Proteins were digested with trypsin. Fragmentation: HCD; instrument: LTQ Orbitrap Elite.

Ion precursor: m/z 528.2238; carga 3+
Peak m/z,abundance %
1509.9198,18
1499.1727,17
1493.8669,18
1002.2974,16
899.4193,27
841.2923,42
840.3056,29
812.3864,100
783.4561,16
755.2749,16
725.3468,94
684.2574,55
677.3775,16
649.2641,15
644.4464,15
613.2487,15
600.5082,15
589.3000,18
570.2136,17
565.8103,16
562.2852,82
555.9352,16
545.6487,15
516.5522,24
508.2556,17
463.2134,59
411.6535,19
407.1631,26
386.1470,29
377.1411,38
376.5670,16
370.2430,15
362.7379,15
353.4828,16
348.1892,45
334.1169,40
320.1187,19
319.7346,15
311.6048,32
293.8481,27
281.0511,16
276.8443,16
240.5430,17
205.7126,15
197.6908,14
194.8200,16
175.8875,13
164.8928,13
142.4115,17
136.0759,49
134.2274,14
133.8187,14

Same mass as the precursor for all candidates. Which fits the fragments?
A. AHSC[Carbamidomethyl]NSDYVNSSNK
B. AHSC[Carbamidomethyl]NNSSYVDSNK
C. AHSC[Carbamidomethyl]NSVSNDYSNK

B, namely AHSC[Carbamidomethyl]NNSSYVDSNK. A count of matched b and y ions gives 2 for A, 9 for B and 2 for C.

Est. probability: 99%
Ion assignments: 136.0759 = imm Y, 334.1169 = b(6)-NH3++, 348.1892 = y(3), 377.1411 = b(7)-H2O++, 386.1470 = b(7)++, 463.2134 = y(4), 562.2852 = y(5), 570.2136 = b(5), 684.2574 = b(6), 725.3468 = y(6), 812.3864 = y(7), 840.3056 = b(8)-H2O, 841.2923 = b(8)-NH3, 899.4193 = y(8)